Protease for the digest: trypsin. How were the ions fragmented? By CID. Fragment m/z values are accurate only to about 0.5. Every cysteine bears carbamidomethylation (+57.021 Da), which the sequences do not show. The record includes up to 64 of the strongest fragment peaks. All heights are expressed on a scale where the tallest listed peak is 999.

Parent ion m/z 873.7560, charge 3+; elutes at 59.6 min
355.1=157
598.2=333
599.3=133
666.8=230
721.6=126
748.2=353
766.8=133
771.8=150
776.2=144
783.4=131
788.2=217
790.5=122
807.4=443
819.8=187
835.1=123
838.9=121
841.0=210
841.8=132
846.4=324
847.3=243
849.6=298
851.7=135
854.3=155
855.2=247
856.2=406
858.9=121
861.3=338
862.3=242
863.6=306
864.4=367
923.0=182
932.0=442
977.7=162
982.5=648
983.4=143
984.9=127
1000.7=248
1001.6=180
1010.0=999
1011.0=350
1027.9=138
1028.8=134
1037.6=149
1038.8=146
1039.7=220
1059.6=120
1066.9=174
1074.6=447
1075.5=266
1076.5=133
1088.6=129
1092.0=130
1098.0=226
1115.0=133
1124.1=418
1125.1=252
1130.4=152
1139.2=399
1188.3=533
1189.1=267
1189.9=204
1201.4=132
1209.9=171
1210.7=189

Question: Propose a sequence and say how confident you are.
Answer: VTAAEALTHPYFESLRDTEDEPK
Confidence: almost certain

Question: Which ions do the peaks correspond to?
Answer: 841.0 y22 3+, 863.6 y14 2+, 932.0 y15 2+, 982.5 y16 2+, 1066.9 b19 2+, 1074.6 y18 2+, 1124.1 b20 2+, 1139.2 y19 2+

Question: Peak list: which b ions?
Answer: b19 and b20.